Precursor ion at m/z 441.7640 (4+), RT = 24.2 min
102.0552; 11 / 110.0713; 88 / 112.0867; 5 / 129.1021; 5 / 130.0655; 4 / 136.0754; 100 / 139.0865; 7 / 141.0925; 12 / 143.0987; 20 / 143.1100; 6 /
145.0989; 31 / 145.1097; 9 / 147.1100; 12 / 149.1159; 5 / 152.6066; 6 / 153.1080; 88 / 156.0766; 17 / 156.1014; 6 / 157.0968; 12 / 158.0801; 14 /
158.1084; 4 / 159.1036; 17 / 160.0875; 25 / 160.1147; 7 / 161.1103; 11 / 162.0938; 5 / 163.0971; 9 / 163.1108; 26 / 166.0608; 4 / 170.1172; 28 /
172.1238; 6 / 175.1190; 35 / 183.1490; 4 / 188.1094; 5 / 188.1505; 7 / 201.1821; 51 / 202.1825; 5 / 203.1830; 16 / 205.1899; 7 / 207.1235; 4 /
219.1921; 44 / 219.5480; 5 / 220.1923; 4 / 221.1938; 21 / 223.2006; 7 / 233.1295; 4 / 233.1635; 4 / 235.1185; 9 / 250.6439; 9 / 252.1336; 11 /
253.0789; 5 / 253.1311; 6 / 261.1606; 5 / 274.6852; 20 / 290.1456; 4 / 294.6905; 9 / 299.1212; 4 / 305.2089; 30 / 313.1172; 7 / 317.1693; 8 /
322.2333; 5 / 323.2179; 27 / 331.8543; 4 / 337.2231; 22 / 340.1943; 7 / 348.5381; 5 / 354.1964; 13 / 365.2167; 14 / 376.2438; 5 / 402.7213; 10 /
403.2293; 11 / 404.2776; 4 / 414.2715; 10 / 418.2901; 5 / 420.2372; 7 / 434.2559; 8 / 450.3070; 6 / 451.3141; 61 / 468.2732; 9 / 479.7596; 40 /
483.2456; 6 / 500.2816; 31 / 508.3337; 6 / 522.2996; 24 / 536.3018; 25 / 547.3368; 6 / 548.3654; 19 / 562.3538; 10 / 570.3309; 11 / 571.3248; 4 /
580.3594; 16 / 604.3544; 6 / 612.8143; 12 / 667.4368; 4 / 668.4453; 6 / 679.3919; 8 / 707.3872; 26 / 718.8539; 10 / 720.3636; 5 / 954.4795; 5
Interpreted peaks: 451.3141 [y(1)], 580.3594 [y(2)], 570.3309 [b(2)], 707.3872 [b(3)], 354.1964 [b(3) 2+], 402.7213 [b(4) 2+], 479.7596 [b(6) 2+], 536.3018 [b(7) 2+], 562.3538 [y(2)-H2O], 414.2715 [a(1)], 679.3919 [a(3)], 252.1336 [internal-PPG], 365.2167 [internal-PPGL], 102.0552 [Imm-E], 110.0713 [Imm-H], 305.2089 [cleaved tag]
Sequences that fit:
  (itraq8)-HQHPPGLLEK(itraq8) [confident, 99%]
PTMs: an iTRAQ 8-plex tag on the N-terminus and an iTRAQ 8-plex tag on K10
Calculated mass: 1763.0304 Da
Intensity explained: 26%
Cleavages seen: 7 of 9

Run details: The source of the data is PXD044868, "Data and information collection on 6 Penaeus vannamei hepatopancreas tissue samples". The sample analysed here came from Penaeus vannamei. The protease here was trypsin. Acquisition instrument: Q Exactive HF.